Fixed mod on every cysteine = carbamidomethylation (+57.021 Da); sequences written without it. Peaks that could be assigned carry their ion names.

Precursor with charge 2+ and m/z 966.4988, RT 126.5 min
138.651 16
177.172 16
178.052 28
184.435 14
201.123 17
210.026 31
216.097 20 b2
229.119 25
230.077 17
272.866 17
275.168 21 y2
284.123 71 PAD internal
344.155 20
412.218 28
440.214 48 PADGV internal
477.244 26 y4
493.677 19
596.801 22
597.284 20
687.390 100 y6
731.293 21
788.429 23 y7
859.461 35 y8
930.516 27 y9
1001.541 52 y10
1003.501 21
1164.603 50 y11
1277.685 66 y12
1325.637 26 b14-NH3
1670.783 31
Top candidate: TNPADGVLYAAATPLAMQK
Reliability: firm
Other candidates: -
Modifications: none | Formula: C85H138N22O27S | Monoisotopic mass: 1930.9822 Da | Precursor error: +0.4 ppm | Backbone bonds with an ion: 10 of 18 | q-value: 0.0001 | Neutral mass: 1930.983 Da | Order not fixed by the main ion series: T1-N2, P3-V7, P14-L15, A16-M17, Q18-K19

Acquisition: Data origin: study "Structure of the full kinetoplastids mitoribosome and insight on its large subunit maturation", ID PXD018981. The study's record names Leishmania tarentolae and Trypanosoma cruzi cruzi. Proteins precipitated in cold ammonium acetate/methanol, digested with trypsin, analysed by nanoLC-MS/MS on a Q Exactive Plus with EASY-nanoLC 1000, label-free. Digest: trypsin.